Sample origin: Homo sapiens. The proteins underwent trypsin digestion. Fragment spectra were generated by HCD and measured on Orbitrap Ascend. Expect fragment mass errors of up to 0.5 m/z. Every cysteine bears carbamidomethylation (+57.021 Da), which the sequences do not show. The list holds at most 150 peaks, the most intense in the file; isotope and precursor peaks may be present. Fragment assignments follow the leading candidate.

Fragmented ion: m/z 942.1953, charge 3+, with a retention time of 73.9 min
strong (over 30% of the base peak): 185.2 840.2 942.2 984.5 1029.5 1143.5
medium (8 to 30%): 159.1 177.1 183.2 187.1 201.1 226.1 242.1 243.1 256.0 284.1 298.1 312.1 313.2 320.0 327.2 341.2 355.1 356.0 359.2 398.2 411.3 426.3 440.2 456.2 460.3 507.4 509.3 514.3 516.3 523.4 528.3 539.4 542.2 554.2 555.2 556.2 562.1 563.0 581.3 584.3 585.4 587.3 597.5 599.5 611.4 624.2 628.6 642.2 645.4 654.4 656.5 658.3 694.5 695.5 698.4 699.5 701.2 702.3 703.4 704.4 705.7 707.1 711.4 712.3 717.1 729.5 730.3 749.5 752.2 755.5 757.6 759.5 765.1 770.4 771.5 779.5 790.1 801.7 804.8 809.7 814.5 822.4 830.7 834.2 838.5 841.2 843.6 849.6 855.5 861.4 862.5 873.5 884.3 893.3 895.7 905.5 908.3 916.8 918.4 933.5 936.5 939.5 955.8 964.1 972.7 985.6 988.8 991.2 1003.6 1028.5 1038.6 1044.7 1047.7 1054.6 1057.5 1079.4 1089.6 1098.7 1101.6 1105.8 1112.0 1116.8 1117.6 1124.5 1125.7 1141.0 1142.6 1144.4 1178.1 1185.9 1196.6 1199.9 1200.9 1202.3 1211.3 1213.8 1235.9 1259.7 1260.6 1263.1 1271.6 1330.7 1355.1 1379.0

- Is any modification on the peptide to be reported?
  Yes, the following: a heavy SILAC label on K20 and a heavy SILAC label on R26.

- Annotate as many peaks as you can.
  185.2 (y1) | 298.1 (y2) | 411.3 (y3) | 581.3 (y5) | 694.5 (y6) | 830.7 (y7) | 1259.7 (y11) | 1330.7 (y12) | 779.5 (y14²⁺) | 908.3 (y16²⁺) | 1029.5 (y18²⁺) | 1143.5 (y20²⁺) | 1235.9 (y22²⁺) | 1271.6 (y23²⁺) | 284.1 (b3) | 355.1 (b4) | 426.3 (b5) | 539.4 (b6) | 256.0 (a3) | 936.5 (p-H2O³⁺) | 1260.6 (y11 M+1)

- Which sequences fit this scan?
  VAIAALEVLEEENLAENADK[Label:13C(6)15N(2)]LGIILR[Label:13C(6)15N(4)]
Match probability: 99%

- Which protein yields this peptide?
  Ornithine aminotransferase, mitochondrial (OAT, P04181), residues 332 to 357.

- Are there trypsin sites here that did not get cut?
  No site was missed.

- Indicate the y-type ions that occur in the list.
  y1, y2, y3, y5, y6, y7, y11, y12, y14, y16, y18, y20, y22 and y23.